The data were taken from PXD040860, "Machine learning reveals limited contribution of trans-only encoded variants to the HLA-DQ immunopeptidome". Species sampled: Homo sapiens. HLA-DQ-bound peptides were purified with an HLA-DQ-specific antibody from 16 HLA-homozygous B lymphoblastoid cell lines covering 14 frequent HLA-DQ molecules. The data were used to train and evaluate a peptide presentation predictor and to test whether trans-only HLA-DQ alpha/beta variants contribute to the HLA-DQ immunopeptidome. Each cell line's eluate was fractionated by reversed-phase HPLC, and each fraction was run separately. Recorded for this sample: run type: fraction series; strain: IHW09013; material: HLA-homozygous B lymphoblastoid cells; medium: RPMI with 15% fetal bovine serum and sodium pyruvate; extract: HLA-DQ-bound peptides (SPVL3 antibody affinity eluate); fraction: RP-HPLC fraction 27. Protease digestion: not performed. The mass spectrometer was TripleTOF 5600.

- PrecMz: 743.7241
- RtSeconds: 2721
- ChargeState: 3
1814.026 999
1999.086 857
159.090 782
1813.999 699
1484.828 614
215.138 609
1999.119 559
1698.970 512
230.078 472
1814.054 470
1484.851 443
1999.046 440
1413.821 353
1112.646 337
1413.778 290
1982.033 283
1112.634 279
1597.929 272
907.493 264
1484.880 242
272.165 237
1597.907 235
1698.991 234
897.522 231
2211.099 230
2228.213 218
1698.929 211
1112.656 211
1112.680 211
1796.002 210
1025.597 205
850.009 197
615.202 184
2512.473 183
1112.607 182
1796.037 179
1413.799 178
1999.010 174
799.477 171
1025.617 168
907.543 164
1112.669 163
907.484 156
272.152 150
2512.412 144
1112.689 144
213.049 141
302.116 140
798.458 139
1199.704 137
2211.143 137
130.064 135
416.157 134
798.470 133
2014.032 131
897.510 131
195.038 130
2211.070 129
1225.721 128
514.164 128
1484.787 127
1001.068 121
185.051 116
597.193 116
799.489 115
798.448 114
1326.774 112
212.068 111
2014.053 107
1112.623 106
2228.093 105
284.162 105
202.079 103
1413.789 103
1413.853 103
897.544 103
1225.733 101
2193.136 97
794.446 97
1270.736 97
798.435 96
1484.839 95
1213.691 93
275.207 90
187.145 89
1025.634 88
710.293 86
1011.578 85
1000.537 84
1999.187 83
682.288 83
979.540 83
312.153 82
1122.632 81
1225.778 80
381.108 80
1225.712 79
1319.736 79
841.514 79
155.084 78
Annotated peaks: 159.090 is Imm-W | 202.079 is a2 | 212.068 is b2-H2O | 213.049 is b2-NH3 | 215.138 is y2 | 230.078 is b2 | 272.165 is y3 | 416.157 is b3 | 514.164 is b4-NH3 | 615.202 is b5-NH3 | 798.448 is y7 | 799.477 is y15^2 | 850.009 is y16^2 | 897.510 is y8 | 907.493 is y17^2 | 1000.537 is y18^2 | 1025.617 is y9 | 1112.646 is y10 | 1225.721 is y11 | 1326.774 is y12 | 1413.799 is y13 | 1484.839 is y14 | 1597.929 is y15 | 1698.970 is y16 | 1796.002 is y17-H2O | 1813.999 is y17 | 1982.033 is y18-H2O
Best candidate: DNWDTLASTLSKVREQLGPV 99%
Modifications: none
Elemental formula: C97H157N27O33
Calculated monoisotopic mass: 2228.1437 Da
Precursor error: +3.0 ppm
Matched intensity: 33%
Species: Bos taurus
Residues whose order the peaks leave open: D1-N2, R14-L17, P19-V20